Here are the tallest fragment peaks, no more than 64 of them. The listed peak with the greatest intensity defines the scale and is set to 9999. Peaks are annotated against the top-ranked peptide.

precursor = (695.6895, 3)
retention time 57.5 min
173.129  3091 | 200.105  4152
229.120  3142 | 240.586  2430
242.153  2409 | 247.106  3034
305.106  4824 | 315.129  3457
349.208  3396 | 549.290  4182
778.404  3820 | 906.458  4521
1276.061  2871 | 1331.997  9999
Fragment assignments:
  906.458 y8
  549.290 y5
  778.404 y7
  315.129 internal DAQ
  349.208 y3
  229.120 b2
Possible sequences:
* IDAQLYTVFQQTQAETTK 0.90
Error: +2.0 ppm
Explained intensity: 41%
Bonds covered: 5 of 17
Species: Sordaria macrospora
Residues the ladder does not order: I1-D2, A3-Q10, T12-Q13, A14-E15, T16-K18

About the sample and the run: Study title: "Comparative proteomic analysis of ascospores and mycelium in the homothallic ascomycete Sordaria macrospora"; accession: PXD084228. The biological material was derived from Sordaria macrospora. Sample conditions: genotype: wild type; medium: SWG medium. Proteolysis: trypsin. Acquisition details: instrument Q Exactive HF, fragmentation HCD.